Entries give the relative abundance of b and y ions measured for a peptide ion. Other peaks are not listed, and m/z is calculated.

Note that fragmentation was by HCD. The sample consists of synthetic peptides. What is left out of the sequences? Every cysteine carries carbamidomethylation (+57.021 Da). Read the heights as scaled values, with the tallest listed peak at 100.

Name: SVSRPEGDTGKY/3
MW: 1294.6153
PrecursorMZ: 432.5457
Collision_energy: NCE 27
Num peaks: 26
182.081 4 y1+
187.108 11 b2+
215.624 1 b4++
234.626 1 y4++
264.150 1 b5++
274.140 1 b3+
310.176 3 y2+
328.672 1 b6++
367.198 2 y3+
414.696 1 b8++
430.241 1 b4+
433.698 2 y8++
468.245 7 y4+
493.731 1 b10++
511.749 1 y9++
555.265 100 y10++
557.778 1 b11++
583.272 1 y5+
604.799 6 y11++
640.294 1 y6+
656.336 1 b6+
769.336 1 y7+
828.385 1 b8+
866.389 2 y8+
929.432 1 b9+
986.454 1 b10+

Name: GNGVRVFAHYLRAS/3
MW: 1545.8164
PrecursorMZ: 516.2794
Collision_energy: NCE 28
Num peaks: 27
106.050 19 y1+
172.072 8 b2+
177.087 4 y2+
229.093 3 b3+
292.169 2 b6++
305.171 2 y5++
333.188 3 y3+
365.703 3 b7++
373.701 66 y6++
401.222 2 b8++
409.219 9 y7++
446.272 42 y4+
469.751 62 b9++
482.754 3 y8++
551.283 14 b10++
583.331 2 b6+
607.825 3 b11++
609.336 100 y5+
610.338 33 y10++
659.873 6 y11++
688.383 41 y12++
730.399 12 b7+
745.405 3 y13++
746.394 17 y6+
801.437 57 b8+
817.432 8 y7+
938.495 3 b9+

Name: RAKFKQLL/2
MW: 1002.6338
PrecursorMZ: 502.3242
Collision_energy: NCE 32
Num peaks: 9
132.102 15 y1+
245.186 20 y2+
316.206 23 b5++
356.240 7 b3+
380.235 64 b6++
436.777 100 b7++
503.309 14 b4+
631.404 51 b5+
759.462 28 b6+

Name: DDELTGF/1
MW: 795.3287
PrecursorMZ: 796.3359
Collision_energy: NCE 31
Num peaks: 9
166.086 10 y1+
223.108 9 y2+
231.061 29 b2+
324.155 18 y3+
360.104 100 b3+
437.239 7 y4+
473.188 33 b4+
574.235 32 b5+
631.257 6 b6+

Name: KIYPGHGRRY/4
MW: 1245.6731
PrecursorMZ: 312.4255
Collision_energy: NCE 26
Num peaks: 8
230.126 5 y5+++
276.156 6 y4++
281.484 16 y7+++
344.686 22 y5++
373.196 26 y6++
405.250 8 b3+
421.723 100 y7++
503.254 15 y8++

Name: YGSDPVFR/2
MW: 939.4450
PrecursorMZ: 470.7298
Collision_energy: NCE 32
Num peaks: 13
175.119 6 y1+
221.092 23 b2+
259.658 10 y4++
308.124 4 b3+
317.171 1 y5++
322.187 4 y2+
421.256 3 y3+
423.151 4 b4+
518.309 100 y4+
520.204 1 b5+
633.336 6 y5+
720.367 16 y6+
777.389 39 y7+

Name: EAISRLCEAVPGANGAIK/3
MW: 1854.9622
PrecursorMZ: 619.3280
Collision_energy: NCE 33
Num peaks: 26
147.113 8 y1+
201.087 10 b2+
260.197 4 y2+
314.171 1 b3+
331.234 1 y3+
364.208 53 y8++
388.255 12 y4+
415.713 4 b7++
480.234 6 b8++
502.298 4 y5+
515.753 4 b9++
557.304 3 b5+
565.287 1 b10++
573.336 5 y6+
630.357 18 y7+
670.388 3 b6+
727.410 100 y8+
728.390 79 y14++
771.906 3 y15++
826.478 1 y9+
828.448 4 y16++
830.419 9 b7+
897.515 1 y10+
959.461 22 b8+
1030.499 52 b9+
1129.567 25 b10+

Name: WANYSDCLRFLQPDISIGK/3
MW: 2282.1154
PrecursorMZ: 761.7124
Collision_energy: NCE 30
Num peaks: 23
147.113 20 y1+
204.134 51 y2+
258.124 62 b2+
317.218 25 y3+
365.211 10 y7++
372.167 34 b3+
404.250 37 y4+
517.334 33 y5+
535.230 4 b4+
637.367 6 y11++
693.909 4 y12++
729.414 73 y7+
773.924 25 y13++
777.862 3 b12++
831.438 24 y14++
857.473 9 y8+
874.954 70 y15++
956.485 42 y16++
970.557 6 y9+
1013.507 100 y17++
1040.501 8 b17++
1049.025 56 y18++
1069.012 6 b18++

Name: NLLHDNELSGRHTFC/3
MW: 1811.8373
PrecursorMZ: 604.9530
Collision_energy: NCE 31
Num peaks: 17
179.048 100 y1+
228.134 57 b2+
326.117 18 y2+
341.218 24 b3+
432.693 6 y7++
489.235 6 y8++
593.304 6 b5+
625.318 6 b11++
668.291 24 y11++
693.847 15 b12++
736.820 94 y12++
744.371 8 b13++
793.362 42 y13++
817.905 17 b14++
836.390 30 b7+
1220.548 7 y10+
1335.575 7 y11+

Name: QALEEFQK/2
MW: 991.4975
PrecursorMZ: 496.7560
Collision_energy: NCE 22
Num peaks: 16
147.113 42 y1+
200.103 31 b2+
275.171 15 y2+
313.187 11 b3+
340.666 4 y5++
397.208 62 y6++
422.240 43 y3+
432.727 3 y7++
442.230 3 b4+
551.282 100 y4+
571.272 2 b5+
680.325 78 y5+
718.341 3 b6+
793.409 52 y6+
846.399 3 b7+
864.446 10 y7+

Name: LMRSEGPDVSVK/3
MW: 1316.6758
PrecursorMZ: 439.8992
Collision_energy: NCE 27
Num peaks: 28
147.113 10 y1+
201.120 1 b3++
216.644 1 y4++
244.636 1 b4++
245.132 2 b2+
246.181 4 y2+
309.157 3 b5++
322.684 27 y6++
333.213 10 y3+
337.668 4 b6++
351.195 7 y7++
386.195 1 b7++
401.233 2 b3+
432.282 17 y4+
443.708 4 b8++
488.265 2 b4+
493.242 1 b9++
536.758 1 b10++
537.283 33 y10++
547.309 20 y5+
602.803 100 y11++
617.308 13 b5+
644.361 12 y6+
674.329 30 b6+
701.383 10 y7+
830.425 1 y8+
886.409 5 b8+
917.457 1 y9+

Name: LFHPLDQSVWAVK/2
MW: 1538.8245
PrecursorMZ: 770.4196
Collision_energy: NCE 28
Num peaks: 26
147.113 9 y1+
246.181 7 y2+
261.160 3 b2+
317.218 7 y3+
398.219 100 b3+
503.298 9 y4+
571.814 14 y10++
602.366 1 y5+
608.355 2 b5+
612.314 5 b10++
640.343 71 y11++
647.833 5 b11++
689.398 1 y6+
713.878 6 y12++
723.382 3 b6+
817.457 6 y7+
851.441 1 b7+
932.484 5 y8+
938.473 1 b8+
1037.542 7 b9+
1045.568 8 y9+
1142.620 92 y10+
1223.621 3 b10+
1279.679 3 y11+
1294.658 6 b11+
1393.726 4 b12+

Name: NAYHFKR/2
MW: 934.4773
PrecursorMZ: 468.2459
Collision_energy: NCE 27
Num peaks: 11
175.119 43 y1+
186.087 55 b2+
294.174 38 y4++
303.214 21 y2+
349.151 21 b3+
375.706 59 y5++
411.224 31 y6++
450.282 46 y3+
486.210 29 b4+
587.341 100 y4+
750.405 40 y5+